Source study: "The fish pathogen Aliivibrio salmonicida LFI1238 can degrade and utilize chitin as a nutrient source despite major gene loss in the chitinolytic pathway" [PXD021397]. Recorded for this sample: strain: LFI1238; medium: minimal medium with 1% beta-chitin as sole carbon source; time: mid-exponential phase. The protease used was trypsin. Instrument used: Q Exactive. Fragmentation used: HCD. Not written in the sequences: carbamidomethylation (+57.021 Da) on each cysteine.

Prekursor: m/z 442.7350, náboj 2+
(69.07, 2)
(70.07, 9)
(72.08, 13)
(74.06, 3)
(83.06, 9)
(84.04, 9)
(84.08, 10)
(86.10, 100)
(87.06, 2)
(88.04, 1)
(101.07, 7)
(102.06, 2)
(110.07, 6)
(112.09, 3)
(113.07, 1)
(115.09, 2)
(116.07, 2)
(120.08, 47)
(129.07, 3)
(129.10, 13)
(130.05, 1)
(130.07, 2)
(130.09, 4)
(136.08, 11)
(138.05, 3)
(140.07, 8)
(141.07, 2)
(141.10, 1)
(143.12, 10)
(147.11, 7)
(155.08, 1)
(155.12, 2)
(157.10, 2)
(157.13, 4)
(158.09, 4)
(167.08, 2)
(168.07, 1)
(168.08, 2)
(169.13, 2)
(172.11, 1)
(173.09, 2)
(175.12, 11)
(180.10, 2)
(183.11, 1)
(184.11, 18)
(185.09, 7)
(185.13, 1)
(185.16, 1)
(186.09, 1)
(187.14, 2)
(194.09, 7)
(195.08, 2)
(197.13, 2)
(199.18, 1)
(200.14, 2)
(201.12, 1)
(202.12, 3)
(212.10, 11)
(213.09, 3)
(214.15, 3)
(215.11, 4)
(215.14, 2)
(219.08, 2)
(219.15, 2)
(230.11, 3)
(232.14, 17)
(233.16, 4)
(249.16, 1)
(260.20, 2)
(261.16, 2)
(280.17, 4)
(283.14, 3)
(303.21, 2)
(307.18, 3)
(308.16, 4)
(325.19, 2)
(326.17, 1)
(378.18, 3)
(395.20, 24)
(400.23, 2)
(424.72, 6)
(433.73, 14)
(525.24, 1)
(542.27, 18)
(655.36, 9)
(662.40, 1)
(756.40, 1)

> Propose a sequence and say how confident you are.
QTLFYGR
Confidence: firm, 99%

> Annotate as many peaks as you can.
Imm-T at 74.06, Imm-Q-NH3 at 84.04, Imm-L/I at 86.10, a1 at 101.07, Imm-R-NH3 at 112.09, Imm-F at 120.08, Imm-Y at 136.08, y1-NH3 at 158.09, y1 at 175.12, internal TL-CO at 187.14, internal TL-H2O at 197.13, a2 at 202.12, b2-H2O at 212.10, b2-NH3 at 213.09, y2-NH3 at 215.11, internal TL at 215.14, b2 at 230.11, y2 at 232.14, internal LF-CO at 233.16, internal LF at 261.16, b3-H2O at 325.19, b3-NH3 at 326.17, y3-NH3 at 378.18, y3 at 395.20, prec-H2O++ at 433.73, y4-NH3 at 525.24, y4 at 542.27, y5 at 655.36, y6 at 756.40

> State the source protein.
Cystathionine beta-lyase (metC, B6EKF6), residues 51 to 57.

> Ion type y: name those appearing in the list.
y1, y2, y3, y4, y5 and y6.